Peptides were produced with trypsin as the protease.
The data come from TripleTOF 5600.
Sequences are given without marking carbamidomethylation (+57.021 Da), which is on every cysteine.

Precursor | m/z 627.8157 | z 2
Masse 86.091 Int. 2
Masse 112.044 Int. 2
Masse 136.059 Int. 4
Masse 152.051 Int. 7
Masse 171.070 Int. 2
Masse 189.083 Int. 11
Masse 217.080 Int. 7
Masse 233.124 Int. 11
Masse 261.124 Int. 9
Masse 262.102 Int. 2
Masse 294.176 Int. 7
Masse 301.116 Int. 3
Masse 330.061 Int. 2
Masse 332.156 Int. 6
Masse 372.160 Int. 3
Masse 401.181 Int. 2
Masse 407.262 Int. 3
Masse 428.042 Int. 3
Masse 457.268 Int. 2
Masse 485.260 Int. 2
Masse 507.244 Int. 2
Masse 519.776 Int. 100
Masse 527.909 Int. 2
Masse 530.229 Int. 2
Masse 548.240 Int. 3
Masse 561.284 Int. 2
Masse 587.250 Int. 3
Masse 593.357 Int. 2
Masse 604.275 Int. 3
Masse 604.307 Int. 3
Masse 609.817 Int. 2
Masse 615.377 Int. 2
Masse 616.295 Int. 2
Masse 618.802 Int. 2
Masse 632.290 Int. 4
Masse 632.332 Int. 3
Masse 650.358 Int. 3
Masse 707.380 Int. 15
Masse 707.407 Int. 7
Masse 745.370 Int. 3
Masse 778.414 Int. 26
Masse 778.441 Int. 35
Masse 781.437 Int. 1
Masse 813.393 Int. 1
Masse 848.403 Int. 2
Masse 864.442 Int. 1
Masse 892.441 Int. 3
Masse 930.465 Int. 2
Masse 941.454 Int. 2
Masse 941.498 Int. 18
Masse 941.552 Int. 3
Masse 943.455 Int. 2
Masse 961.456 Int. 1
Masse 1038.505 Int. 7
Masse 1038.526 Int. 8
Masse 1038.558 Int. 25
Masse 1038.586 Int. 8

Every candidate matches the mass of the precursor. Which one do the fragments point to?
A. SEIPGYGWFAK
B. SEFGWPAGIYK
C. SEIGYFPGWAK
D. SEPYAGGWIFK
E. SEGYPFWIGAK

Answer D: SEPYAGGWIFK.

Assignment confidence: almost certain, 99%
Assignments: 189.083 a2+ | 217.080 b2+ | 233.124 internal PY-CO | 261.124 internal PY | 294.176 y2+ | 332.156 internal PYA | 372.160 internal AGGW | 407.262 y3+ | 519.776 y9++ | 530.229 b5-H2O+ | 548.240 b5+ | 587.250 b6-H2O+ | 618.802 parent-H2O++ | 650.358 y5+ | 707.380 y6+ | 778.414 y7+ | 941.498 y8+ | 961.456 b9+ | 1038.526 y9+